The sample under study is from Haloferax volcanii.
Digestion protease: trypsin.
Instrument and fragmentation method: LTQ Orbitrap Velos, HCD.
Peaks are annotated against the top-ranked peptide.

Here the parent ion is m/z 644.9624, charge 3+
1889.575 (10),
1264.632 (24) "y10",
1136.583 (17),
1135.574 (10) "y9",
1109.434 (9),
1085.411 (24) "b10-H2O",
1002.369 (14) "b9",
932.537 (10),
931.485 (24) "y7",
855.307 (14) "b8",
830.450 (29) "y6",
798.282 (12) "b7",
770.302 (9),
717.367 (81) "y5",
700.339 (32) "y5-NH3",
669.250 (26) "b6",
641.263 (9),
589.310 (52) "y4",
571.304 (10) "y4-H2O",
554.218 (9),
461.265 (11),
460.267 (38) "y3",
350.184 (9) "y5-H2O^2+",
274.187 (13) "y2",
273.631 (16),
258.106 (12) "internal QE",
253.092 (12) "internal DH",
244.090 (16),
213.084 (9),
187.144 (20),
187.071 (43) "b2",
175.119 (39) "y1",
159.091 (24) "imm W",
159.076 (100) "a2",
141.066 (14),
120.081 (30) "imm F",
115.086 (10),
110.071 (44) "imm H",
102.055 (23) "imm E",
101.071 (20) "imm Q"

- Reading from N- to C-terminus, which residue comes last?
  Arginine, R.

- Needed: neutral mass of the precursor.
  Neutral mass: 1931.865 Da; formula: (m/z − 1.00728) × 3.

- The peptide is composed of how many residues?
  16 amino acid residues.

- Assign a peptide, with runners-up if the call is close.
  DAETDHEGFTLQEWVR - near certain, 99%

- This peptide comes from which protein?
  Dihydrofolate reductase HdrA (hdrA, P15093), residues 142 to 157.

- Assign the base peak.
  m/z 159.076 corresponds to a2, i.e. the first 2 residues (DA), charge 1+, minus CO.